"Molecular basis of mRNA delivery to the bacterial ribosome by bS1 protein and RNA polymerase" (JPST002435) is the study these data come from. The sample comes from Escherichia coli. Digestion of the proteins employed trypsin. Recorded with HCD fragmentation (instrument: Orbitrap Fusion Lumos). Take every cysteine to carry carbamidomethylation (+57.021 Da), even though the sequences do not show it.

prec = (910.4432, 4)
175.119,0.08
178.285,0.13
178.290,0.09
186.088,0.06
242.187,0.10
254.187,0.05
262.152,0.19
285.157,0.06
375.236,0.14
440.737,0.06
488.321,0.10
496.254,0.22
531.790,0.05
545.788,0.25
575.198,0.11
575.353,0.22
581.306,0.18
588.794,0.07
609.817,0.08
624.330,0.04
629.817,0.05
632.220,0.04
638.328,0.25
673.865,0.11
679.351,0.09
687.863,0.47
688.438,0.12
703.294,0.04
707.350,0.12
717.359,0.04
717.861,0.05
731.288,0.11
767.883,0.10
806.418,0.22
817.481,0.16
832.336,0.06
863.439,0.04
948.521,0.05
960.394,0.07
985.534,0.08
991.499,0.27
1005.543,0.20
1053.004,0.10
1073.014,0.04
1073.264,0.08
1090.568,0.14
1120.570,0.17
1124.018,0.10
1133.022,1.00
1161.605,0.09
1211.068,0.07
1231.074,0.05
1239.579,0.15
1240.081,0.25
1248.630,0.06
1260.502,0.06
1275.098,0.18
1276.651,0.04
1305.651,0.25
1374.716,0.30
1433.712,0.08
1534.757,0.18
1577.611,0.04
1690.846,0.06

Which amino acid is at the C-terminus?
That is arginine (R).

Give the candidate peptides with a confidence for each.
{"ALHEANAVGQVAGGVPAMCDGVTQGQDGMELSLLSR": 0.99}

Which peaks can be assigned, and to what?
  175.119 y1
  186.088 internal-AN
  262.152 y2
  285.157 internal-NAV
  375.236 y3
  488.321 y4
  496.254 b10^2+
  545.788 b11^2+
  575.198 internal-PAMCD
  575.353 y5
  581.306 b12^2+
  609.817 b13^2+
  629.817 b14-17^2+
  632.220 internal-PAMCDG
  638.328 b14^2+
  679.351 b15-17^2+
  687.863 b15^2+
  688.438 y6
  707.350 b7
  717.359 y13^2+
  717.861 y13^2+ isotope
  767.883 y14^2+
  806.418 b8
  817.481 y7
  863.439 b9
  948.521 y8
  991.499 b10
  1005.543 y9
  1053.004 b22^2+
  1090.568 b11
  1120.570 y10
  1124.018 y21-18^2+
  1133.022 y21^2+
  1161.605 b12
  1211.068 y23^2+
  1231.074 y24-17^2+
  1239.579 y24^2+
  1240.081 y24^2+ isotope
  1248.630 y11
  1275.098 y25^2+
  1305.651 y12
  1374.716 b15
  1433.712 y13
  1534.757 y14
  1690.846 y16

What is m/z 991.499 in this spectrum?
The ion b10 gives the peak at m/z 991.499; it corresponds to the first 10 residues (ALHEANAVGQ), charge 1+.